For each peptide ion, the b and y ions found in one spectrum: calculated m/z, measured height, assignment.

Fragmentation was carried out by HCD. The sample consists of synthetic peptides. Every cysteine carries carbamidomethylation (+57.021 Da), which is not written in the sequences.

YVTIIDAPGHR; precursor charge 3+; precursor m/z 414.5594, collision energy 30
175.119 | 34 <y1>
233.630 | 48 <y4++>
263.139 | 28 <b2>
269.148 | 13 <y5++>
312.178 | 6 <y2>
326.662 | 3 <y6++>
364.187 | 14 <b3>
369.199 | 28 <y3>
383.204 | 17 <y7++>
439.746 | 2 <y8++>
466.252 | 100 <y4>
477.271 | 5 <b4>
490.270 | 5 <y9++>
537.289 | 79 <y5>
539.804 | 2 <y10++>
652.316 | 83 <y6>
705.382 | 2 <b6>
765.400 | 92 <y7>
878.484 | 7 <y8>

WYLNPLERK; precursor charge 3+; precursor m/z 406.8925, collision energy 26
147.113 | 4 <y1>
152.111 | 4 <y2++>
303.214 | 12 <y2>
321.700 | 69 <y5++>
350.150 | 14 <b2>
378.722 | 31 <y6++>
432.257 | 88 <y3>
435.264 | 23 <y7++>
463.234 | 5 <b3>
516.795 | 71 <y8++>
536.782 | 6 <b8++>
545.341 | 28 <y4>
577.277 | 11 <b4>
642.393 | 100 <y5>
674.330 | 2 <b5>
756.436 | 40 <y6>
869.520 | 3 <y7>

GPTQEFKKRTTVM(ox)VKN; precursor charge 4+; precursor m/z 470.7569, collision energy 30
133.061 | 30 <y1>
155.081 | 22 <b2>
256.129 | 3 <b3>
261.156 | 6 <y2>
360.224 | 2 <y3>
456.599 | 7 <y11+++>
499.613 | 3 <y12+++>
507.260 | 4 <y4>
507.601 | 2 <b13+++>
542.299 | 12 <y13+++>
546.813 | 7 <y9++>
575.982 | 100 <y14+++>
583.322 | 3 <b15+++>
608.333 | 6 <y15+++>
610.861 | 5 <y10++>
684.395 | 10 <y11++>
687.380 | 3 <b12++>
748.916 | 11 <y12++>
760.898 | 4 <b13++>
810.432 | 4 <b14++>

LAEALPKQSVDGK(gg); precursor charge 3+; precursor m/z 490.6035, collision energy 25
185.128 | 72 <b2>
217.106 | 2 <y3++>
261.156 | 24 <y1>
314.171 | 22 <b3>
318.177 | 27 <y2>
385.208 | 24 <b4>
426.253 | 2 <b8++>
433.204 | 30 <y3>
469.769 | 3 <b9++>
486.759 | 100 <y8++>
498.292 | 12 <b5>
532.273 | 3 <y4>
543.301 | 26 <y9++>
576.817 | 2 <b11++>
578.820 | 21 <y10++>
619.305 | 7 <y5>
643.341 | 62 <y11++>
678.859 | 67 <y12++>
875.458 | 4 <y7>
938.531 | 7 <b9>
972.511 | 46 <y8>
1085.595 | 3 <y9>